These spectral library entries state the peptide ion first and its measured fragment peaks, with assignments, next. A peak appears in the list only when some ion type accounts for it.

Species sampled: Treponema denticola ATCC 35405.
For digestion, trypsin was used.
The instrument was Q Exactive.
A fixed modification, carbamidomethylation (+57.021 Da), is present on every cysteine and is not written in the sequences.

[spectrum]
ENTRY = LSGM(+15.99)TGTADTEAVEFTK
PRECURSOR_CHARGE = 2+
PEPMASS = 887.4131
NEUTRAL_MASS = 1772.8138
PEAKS
{120.08, 413} F immonium | {129.10, 618} y1-H2O | {130.09, 277} y1-NH3 | {147.11, 513} y1 | {171.11, 116} int. AV | {173.13, 196} a2 | {183.11, 188} b2-H2O | {201.12, 238} b2 | {205.06, 363} int. GM(+15.99) | {229.12, 117} int. VE |
{230.15, 182} a3 | {240.13, 844} b3-H2O | {248.16, 786} y2 | {249.09, 175} int. M(+15.99)T | {249.12, 112} int. FT | {258.15, 553} b3 | {274.09, 152} int. SGM(+15.99)-H2O | {288.10, 143} int. GM(+15.99)T-H2O | {292.10, 277} int. SGM(+15.99) | {300.16, 136} int. EAV |
{302.13, 130} int. TEA | {306.11, 193} int. GM(+15.99)T | {341.18, 136} b4-CH4SO | {395.23, 999} y3 | {405.18, 238} b4 | {407.16, 117} int. M(+15.99)TGT | {417.16, 191} int. ADTE | {506.26, 388} y4-H2O | {524.27, 970} y4 | {623.34, 482} y5 |
{694.38, 567} y6 | {823.42, 248} y7 | {924.47, 618} y8 | {1039.49, 669} y9 | {1110.53, 573} y10 | {1211.58, 349} y11 | {1250.58, 169} y12-H2O | {1268.60, 648} y12 | {1351.63, 166} y13-H2O | {1369.65, 411} y13
Match probability: 0.99

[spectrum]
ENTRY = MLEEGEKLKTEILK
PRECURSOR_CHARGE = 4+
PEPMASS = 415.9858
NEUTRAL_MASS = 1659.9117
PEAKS
{129.10, 999} y1-H2O | {130.09, 383} y1-NH3 | {147.11, 421} y1 | {217.14, 262} a2 | {242.19, 76} y2-H2O | {245.13, 42} b2 | {260.20, 204} y2 | {326.17, 31} int. TEI-H2O | {344.18, 67} int. TEI | {373.28, 52} y3 |
{428.25, 40} int. GEKL | {472.28, 38} int. LKTE | {579.86, 59} y10++ | {585.36, 46} y5-H2O | {603.37, 87} y5 | {644.38, 57} y11++ | {700.40, 31} y12-NH3++ | {708.90, 32} y12++ | {713.45, 37} y6-H2O | {731.47, 60} y6 |
{844.55, 63} y7
Match probability: 0.99

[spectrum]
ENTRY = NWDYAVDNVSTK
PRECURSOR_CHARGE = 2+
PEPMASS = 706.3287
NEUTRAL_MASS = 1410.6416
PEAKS
{129.10, 168} y1-H2O | {130.09, 86} y1-NH3 | {136.08, 277} Y immonium | {143.12, 37} int. AV-CO | {147.11, 180} y1 | {159.09, 656} W immonium | {171.11, 72} int. AV | {186.12, 45} int. NV-CO | {214.12, 45} int. NV | {230.08, 130} int. DN |
{230.15, 43} y2-H2O | {235.11, 99} int. YA | {248.16, 144} y2 | {251.10, 90} int. DY-CO | {273.13, 999} a2 | {279.10, 145} int. DY | {283.12, 71} b2-H2O | {284.10, 411} b2-NH3 | {301.13, 385} b2 | {317.18, 45} y3-H2O |
{329.15, 229} int. VDN | {335.19, 464} y3 | {350.13, 261} int. DYA | {399.13, 113} b3-NH3 | {416.16, 242} b3 | {428.21, 45} int. VDNV | {434.26, 158} y4 | {449.20, 91} int. DYAV | {548.30, 264} y5 | {663.33, 285} y6 |
{762.40, 214} y7 | {833.43, 238} y8 | {996.50, 161} y9 | {1111.53, 174} y10
Match probability: 0.99

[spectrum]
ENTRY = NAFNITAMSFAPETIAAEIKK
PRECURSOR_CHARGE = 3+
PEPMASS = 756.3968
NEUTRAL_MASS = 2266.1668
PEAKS
{120.08, 999} F immonium | {129.10, 284} y1-H2O | {145.10, 54} int. TA-CO | {147.11, 71} y1 | {158.09, 489} a2 | {173.09, 99} int. TA | {186.09, 303} b2 | {199.11, 129} int. PE-CO | {200.14, 122} int. NI-CO | {207.11, 82} int. SF-CO |
{217.10, 50} int. SF-H2O | {227.10, 197} int. PE | {228.13, 97} int. NI | {235.11, 76} int. SF | {242.19, 64} int. IK | {262.12, 220} int. FN | {275.21, 120} y2 | {310.14, 132} int. PET-H2O | {315.14, 59} b3-H2O | {316.13, 82} b3-NH3 |
{328.15, 155} int. PET | {333.16, 289} b3 | {385.21, 70} int. IAAE | {388.29, 85} y3 | {441.23, 67} int. PETI | {447.20, 69} b4 | {512.27, 85} int. PETIA | {517.33, 66} y4 | {550.32, 106} y10++ | {560.28, 61} b5 |
{583.31, 62} int. PETIAA | {588.37, 115} y5 | {659.41, 184} y6 | {715.34, 48} b7-NH3 | {772.49, 64} y7 | {873.54, 128} y8 | {1002.58, 67} y9 | {1099.64, 449} y10 | {1170.67, 137} y11 | {1317.74, 58} y12 |
{1404.77, 79} y13
Match probability: 0.99

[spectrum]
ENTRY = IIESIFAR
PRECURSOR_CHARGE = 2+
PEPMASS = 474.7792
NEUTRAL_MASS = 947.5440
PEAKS
{120.08, 999} F immonium | {158.09, 157} y1-NH3 | {173.13, 66} int. SI-CO | {175.12, 629} y1 | {183.11, 147} int. SI-H2O | {191.12, 59} int. FA-CO | {199.18, 854} a2 | {201.12, 339} int. SI | {215.14, 107} int. IE-CO | {219.11, 87} int. FA |
{227.18, 151} b2 | {229.13, 59} y2-NH3 | {233.16, 75} int. IF-CO | {243.13, 78} int. IE | {246.16, 89} y2 | {261.16, 70} int. IF | {312.15, 141} int. IES-H2O | {330.16, 85} int. IES | {376.20, 161} y3-NH3 | {393.22, 102} y3 |
{506.31, 63} y4 | {593.34, 331} y5 | {704.37, 129} y6-H2O | {705.36, 59} y6-NH3 | {722.38, 723} y6 | {835.47, 176} y7
Match probability: 0.99